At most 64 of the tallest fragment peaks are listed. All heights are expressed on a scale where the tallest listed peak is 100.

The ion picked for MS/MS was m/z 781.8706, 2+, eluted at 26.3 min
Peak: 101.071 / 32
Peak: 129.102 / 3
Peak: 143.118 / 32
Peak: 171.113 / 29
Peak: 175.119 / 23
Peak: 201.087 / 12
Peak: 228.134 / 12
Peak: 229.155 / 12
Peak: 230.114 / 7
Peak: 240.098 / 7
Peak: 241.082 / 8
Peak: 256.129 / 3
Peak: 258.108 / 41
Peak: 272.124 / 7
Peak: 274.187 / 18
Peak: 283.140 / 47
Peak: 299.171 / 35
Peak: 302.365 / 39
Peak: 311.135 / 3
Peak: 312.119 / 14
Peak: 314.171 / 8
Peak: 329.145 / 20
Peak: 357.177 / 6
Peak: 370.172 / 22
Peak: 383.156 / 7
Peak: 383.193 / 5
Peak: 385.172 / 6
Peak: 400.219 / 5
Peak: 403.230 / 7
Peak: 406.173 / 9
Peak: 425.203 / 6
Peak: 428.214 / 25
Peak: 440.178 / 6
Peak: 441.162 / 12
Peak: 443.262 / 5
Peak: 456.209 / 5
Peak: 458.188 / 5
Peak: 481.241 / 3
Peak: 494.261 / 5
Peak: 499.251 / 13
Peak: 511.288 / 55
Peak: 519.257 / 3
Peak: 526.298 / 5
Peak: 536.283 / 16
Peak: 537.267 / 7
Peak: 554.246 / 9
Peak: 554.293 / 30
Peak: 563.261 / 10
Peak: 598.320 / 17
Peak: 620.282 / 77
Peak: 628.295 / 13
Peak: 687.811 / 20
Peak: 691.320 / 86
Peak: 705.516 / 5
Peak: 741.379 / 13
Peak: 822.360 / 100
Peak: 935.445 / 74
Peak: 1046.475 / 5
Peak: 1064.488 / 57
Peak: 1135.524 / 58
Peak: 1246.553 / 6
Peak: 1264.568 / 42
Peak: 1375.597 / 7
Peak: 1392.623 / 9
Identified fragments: 175.119 y1 +R, 274.187 y2 +V, 403.230 y3 +E, 563.261 y4 +C(cam), 620.282 y5 +G, 691.320 y6 +A, 822.360 y7 +M, 935.445 y8 +L, 1064.488 y9 +E, 1135.524 y10 +A, 1264.568 y11 +E, 1392.623 y12 +Q, 171.113 b2 +AV, 299.171 b3 +Q, 428.214 b4 +E, 499.251 b5 +A, 628.295 b6 +E, 741.379 b7 +L, 1046.475 y9-H2O, 1246.553 y11-H2O, 1375.597 y12-NH3, 687.811 y12-H2O++, 481.241 b5-H2O, 143.118 a2, 400.219 a4, 201.087 int. EA, 228.134 int. VQ, 230.114 int. QE-CO, 240.098 int. QE-H2O, 258.108 int. QE, 311.135 int. QEA-H2O, 314.171 int. AEL, 329.145 int. QEA, 357.177 int. VQE, 458.188 int. QEAE, 101.071 imm(Q)
Potential peptides:
1. AVQEAELMAGC(cam)EVR	99%
PTMs: carbamidomethylation on C11
Elemental formula: C63H107N19O23S2
Calculated mass: 1561.7229 Da
Precursor mass error: +2.4 ppm
Share of listed intensity explained: 72%
Bond coverage: 12 of 13
From protein: Cell division protein FtsA (ftsA, A0AAN5P865)
Residues: 64-77
Species: Legionella pneumophila
Order not shown by the fragments: A1-V2

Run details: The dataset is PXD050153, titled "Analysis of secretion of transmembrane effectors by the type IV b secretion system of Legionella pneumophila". The biological material was derived from Legionella pneumophila. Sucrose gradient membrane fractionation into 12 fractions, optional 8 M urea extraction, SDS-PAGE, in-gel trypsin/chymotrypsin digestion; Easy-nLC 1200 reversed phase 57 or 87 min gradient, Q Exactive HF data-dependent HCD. Proteins were digested with trypsin. The method of fragmentation was HCD.